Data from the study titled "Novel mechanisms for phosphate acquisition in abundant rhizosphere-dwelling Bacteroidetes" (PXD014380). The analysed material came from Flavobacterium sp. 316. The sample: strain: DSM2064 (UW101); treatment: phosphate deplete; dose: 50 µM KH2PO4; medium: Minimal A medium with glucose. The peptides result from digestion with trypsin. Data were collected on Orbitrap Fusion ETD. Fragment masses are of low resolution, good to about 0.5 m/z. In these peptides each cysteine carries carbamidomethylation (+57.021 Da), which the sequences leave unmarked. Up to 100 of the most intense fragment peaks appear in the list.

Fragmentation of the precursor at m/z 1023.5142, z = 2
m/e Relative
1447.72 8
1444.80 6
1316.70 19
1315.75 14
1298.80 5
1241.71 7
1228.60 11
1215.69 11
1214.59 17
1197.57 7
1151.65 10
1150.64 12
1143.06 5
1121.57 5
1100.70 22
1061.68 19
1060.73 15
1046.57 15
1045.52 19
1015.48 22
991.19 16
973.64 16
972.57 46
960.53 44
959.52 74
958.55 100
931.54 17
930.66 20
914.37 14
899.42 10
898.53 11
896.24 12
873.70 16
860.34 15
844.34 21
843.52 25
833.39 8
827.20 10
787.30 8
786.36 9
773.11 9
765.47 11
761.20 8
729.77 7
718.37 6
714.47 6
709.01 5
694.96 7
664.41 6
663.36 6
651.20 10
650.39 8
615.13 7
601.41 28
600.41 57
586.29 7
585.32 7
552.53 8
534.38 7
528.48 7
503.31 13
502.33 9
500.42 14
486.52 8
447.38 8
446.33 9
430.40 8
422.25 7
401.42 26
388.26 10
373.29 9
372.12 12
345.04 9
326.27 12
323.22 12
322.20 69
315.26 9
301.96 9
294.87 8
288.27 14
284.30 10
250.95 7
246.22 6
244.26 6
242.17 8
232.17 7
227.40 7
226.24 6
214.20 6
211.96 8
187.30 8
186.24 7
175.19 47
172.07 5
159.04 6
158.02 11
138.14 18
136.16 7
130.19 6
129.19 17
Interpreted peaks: y1 (175.19) | y2 (288.27) | y3 (401.42) | y4 (500.42) | y5 (601.41) | y7 (786.36) | y8 (843.52) | y9 (972.57) | y10 (1100.70) | y11 (1214.59) | y12 (1315.75) | y14²⁺ (773.11) | y17²⁺ (873.70) | b2 (186.24) | b6 (502.33) | y12-NH3 (1298.80) | b7-H2O (585.32) | b7-NH3 (586.29) | a2 or y1-NH3 (158.02) | y9 iso1 (973.64) | y11 iso1 (1215.69)
Hits: {"NADGSGTQTNKEGGQTVIIR": "high"}
Modifications: none
Elemental formula: C82H140N28O33
Monoisotopic mass: 2045.0138 Da
Share of listed intensity explained: 25%
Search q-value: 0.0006
Stretches of unproven order: N1-A2, G4-G6, T7-Q8, G14-Q15